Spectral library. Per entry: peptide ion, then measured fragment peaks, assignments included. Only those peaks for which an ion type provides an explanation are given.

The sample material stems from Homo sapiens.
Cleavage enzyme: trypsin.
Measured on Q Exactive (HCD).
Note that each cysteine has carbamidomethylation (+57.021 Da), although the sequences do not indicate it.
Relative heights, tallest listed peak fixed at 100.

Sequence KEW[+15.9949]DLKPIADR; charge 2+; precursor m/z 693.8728
175.1186, 42 "y1"
240.1337, 17 "b2-H2O"
258.1441, 6 "b2"
318.1078, 10 "internal-W[+15.9949]D"
361.1812, 5 "y3"
431.1902, 5 "internal-W[+15.9949]DL"
442.2042, 5 "b3-H2O"
460.2179, 7 "b3"
556.2964, 33 "y9-H2O²⁺"
557.2338, 5 "b4-H2O"
565.3019, 25 "y9²⁺"
571.3179, 100 "y5"
575.2437, 16 "b4"
620.8207, 8 "y10-H2O²⁺"
629.8237, 18 "y10²⁺"
660.3317, 6 "a5"
670.3181, 5 "b5-H2O"
684.8667, 24 "p-H2O²⁺"
688.3271, 10 "b5"
699.4121, 38 "y6"
812.4958, 45 "y7"
816.4227, 15 "b6"
927.5229, 31 "y8"
1111.5853, 11 "y9-H2O"
1112.5732, 6 "y9-NH3"
1129.5964, 42 "y9"
1212.6215, 7 "b10"
1240.6345, 9 "y10-H2O"
1258.6398, 21 "y10"
Confidence: probable

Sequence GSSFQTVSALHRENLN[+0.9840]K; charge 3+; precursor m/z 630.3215
101.0711, 14 "imm. Q"
110.0714, 7 "imm. H"
117.0659, 16 "a2"
120.0807, 87 "imm. F"
129.1020, 22 "y1-H2O"
130.0860, 14 "y1-NH3"
145.0605, 16 "b2"
147.1124, 22 "y1"
173.1281, 19 "internal-TV-CO"
201.1230, 9 "internal-TV"
207.1125, 54 "internal-SF-CO"
214.0818, 40 "b3-H2O"
232.0927, 7 "b3"
235.1070, 11 "internal-SF"
262.1392, 19 "y2"
276.1338, 19 "internal-FQ"
361.1493, 9 "b4-H2O"
456.2365, 7 "y7²⁺"
512.7790, 8 "y8²⁺"
548.2969, 9 "y9²⁺"
583.3014, 8 "y10-NH3²⁺"
591.8132, 49 "y10²⁺"
641.3478, 35 "y11²⁺"
682.8589, 14 "y12-H2O²⁺"
691.8704, 100 "y12²⁺"
746.8945, 28 "y13-H2O²⁺"
747.3884, 71 "y13-NH3²⁺"
755.8994, 50 "y13²⁺"
774.4074, 14 "y6"
820.4241, 6 "y14-H2O²⁺"
829.4351, 20 "y14²⁺"
829.9348, 23 "y14²⁺ 13C"
872.9520, 17 "y15²⁺"
911.4661, 32 "y7"
1024.5516, 14 "y8"
1095.5876, 10 "y9"
1182.6199, 35 "y10"
1281.6866, 11 "y11"
1382.7262, 8 "y12"
Confidence: secure

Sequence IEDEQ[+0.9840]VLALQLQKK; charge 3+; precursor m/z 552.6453
102.0552, 25 "imm. E"
129.1021, 31 "y1-H2O"
130.0860, 11 "y1-NH3"
147.1125, 17 "y1"
201.1231, 13 "internal-Q[+0.9840]V-CO"
215.1388, 83 "a2"
217.0818, 18 "internal-ED-CO"
227.0663, 11 "internal-ED-H2O"
229.1181, 14 "internal-Q[+0.9840]V"
241.0816, 13 "internal-EQ[+0.9840]-H2O"
242.1494, 13 "internal-LQ"
243.1337, 32 "b2"
245.0766, 47 "internal-ED"
259.0921, 18 "internal-EQ[+0.9840]"
275.2075, 17 "y2"
356.1084, 17 "internal-EDE-H2O"
358.1603, 15 "b3"
374.1188, 71 "internal-EDE"
403.2660, 14 "y3"
426.2690, 9 "internal-LALQ"
471.3098, 15 "y8²⁺"
473.1869, 25 "internal-DEQ[+0.9840]V"
503.1611, 19 "internal-EDEQ[+0.9840]"
516.3494, 25 "y4"
627.3815, 12 "y5-NH3"
644.4071, 29 "y5"
649.8849, 10 "y11²⁺"
707.3989, 27 "y12²⁺"
715.3124, 12 "b6"
757.4908, 54 "y6"
762.9141, 11 "y13-H2O²⁺"
771.9204, 22 "y13²⁺"
828.5281, 100 "y7"
941.6117, 98 "y8"
1040.6801, 31 "y9"
1169.7219, 11 "y10"
Confidence: secure